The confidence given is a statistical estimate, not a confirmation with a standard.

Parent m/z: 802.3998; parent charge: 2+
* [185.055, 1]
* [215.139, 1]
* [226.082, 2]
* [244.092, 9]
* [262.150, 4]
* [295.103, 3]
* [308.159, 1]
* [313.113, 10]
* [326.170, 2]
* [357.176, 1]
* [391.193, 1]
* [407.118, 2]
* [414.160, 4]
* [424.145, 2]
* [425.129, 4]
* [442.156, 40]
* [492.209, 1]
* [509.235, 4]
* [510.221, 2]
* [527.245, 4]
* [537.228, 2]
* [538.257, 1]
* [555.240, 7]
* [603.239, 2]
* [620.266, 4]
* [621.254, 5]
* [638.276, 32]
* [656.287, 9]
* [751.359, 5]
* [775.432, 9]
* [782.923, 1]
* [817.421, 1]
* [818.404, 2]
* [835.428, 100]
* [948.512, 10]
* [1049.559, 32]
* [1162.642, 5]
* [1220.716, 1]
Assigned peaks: 262.150 (y2 +SR); 391.193 (y3 +E); 538.257 (y4 +F); 835.428 (y7 +PVT); 948.512 (y8 +I); 1049.559 (y9 +T); 1162.642 (y10 +I); 313.113 (b3 +(-17.03)-QSN); 442.156 (b4 +E); 555.240 (b5 +I); 656.287 (b6 +T); 817.421 (y7-H2O); 818.404 (y7-NH3); 295.103 (b3-H2O); 424.145 (b4-H2O); 425.129 (b4-NH3); 537.228 (b5-H2O); 638.276 (b6-H2O); 751.359 (b7-H2O); 414.160 (a4); 527.245 (a5); 215.139 (IT internal); 226.082 (NE-H2O internal); 244.092 (NE internal); 357.176 (NEI internal)
Call: (-17.03)-QSNEITIPVTFESR
Confidence: 0.99
Modifications: cyclisation to pyroglutamate on the N-terminus
Elemental formula: C70H110N18O25
Theoretical neutral mass: 1602.7890 Da
Precursor error: -2.4 ppm
Matched intensity: 89%
Measured neutral mass: 1602.785 Da
Order taken from the database: Q1-N3, P8-T10, S13-R14

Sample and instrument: Organism: Homo sapiens. Conditions of this sample: strain: BT-474; material: cultured breast cancer cells; extract: full proteome, hydrophilic strong anion exchange fractionation; fraction: 8. For these spectra the fragmentation method was HCD.